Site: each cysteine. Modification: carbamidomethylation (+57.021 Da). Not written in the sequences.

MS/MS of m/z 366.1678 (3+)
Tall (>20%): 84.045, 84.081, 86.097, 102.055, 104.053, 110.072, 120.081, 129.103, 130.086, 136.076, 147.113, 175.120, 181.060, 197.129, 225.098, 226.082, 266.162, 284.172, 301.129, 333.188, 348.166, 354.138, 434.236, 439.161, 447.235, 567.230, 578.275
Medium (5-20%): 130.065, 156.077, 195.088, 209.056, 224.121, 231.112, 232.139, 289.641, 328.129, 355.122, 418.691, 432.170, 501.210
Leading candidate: QNEFMYHK
Estimated probability: 0.99
Could also be: n/a
PTMs: none | Elemental formula: C49H69N13O14S | Calculated monoisotopic mass: 1095.4808 Da | Intensity explained: 68% | Cleavages seen: 4 of 7 | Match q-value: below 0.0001 | Species: Mus musculus | Neutral mass: 1095.482 Da
Annotation: [(84.045, "Imm-E-H2O"), (84.081, "Imm-K-NH3"), (102.055, "Imm-E"), (104.053, "Imm-M"), (110.072, "Imm-H"), (120.081, "Imm-F"), (129.103, "y_1-H2O+"), (130.086, "y_1-NH3+"), (136.076, "Imm-Y"), (147.113, "y_1+"), (224.121, "y_3++"), (225.098, "b_2-H2O+"), (226.082, "b_2-NH3+"), (266.162, "y_2-H2O+"), (284.172, "y_2+"), (289.641, "y_4++"), (301.129, "int YH"), (354.138, "b_3-H2O+"), (355.122, "b_3-NH3+"), (418.691, "y_6-H2O++"), (432.170, "int MYH"), (447.235, "y_3+"), (501.210, "b_4-H2O+"), (578.275, "y_4+")]

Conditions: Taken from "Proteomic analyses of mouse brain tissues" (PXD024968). Sample origin: Mus musculus. enzyme=trypsin. Instrument: Q Exactive HF; fragmentation: HCD.